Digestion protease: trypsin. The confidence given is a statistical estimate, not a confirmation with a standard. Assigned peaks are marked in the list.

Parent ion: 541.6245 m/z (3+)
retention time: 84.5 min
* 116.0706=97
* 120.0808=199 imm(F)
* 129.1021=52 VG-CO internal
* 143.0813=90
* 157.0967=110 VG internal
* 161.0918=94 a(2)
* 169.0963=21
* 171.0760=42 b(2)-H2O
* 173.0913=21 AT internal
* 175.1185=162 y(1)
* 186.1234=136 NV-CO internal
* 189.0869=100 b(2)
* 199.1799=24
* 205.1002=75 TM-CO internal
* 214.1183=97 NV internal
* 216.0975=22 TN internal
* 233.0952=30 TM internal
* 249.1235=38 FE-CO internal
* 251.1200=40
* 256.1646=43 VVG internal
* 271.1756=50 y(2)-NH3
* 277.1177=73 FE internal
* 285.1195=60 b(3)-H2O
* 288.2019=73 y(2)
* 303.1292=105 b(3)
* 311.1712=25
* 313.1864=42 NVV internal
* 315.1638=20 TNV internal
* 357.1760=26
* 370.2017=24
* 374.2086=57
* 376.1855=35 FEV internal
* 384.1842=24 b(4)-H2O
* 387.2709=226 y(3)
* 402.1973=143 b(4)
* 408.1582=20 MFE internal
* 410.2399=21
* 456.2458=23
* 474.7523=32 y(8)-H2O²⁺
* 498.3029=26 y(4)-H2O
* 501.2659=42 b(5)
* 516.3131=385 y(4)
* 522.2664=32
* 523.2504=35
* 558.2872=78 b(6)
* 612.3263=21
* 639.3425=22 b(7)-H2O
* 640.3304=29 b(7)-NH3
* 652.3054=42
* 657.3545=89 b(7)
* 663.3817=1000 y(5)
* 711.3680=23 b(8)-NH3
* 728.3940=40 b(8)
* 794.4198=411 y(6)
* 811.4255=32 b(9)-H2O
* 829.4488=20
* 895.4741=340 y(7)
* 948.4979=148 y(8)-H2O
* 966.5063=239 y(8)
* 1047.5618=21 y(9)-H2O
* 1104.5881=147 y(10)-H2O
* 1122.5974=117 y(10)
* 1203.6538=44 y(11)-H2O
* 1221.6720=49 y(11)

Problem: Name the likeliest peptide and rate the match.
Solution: STNVVGVATMFEVLR, 99%

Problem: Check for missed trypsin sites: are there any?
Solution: The peptide contains none.

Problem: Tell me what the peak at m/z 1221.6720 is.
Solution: Identity of m/z 1221.6720: y(11) - the last 11 residues (VGVATMFEVLR), charge 1+.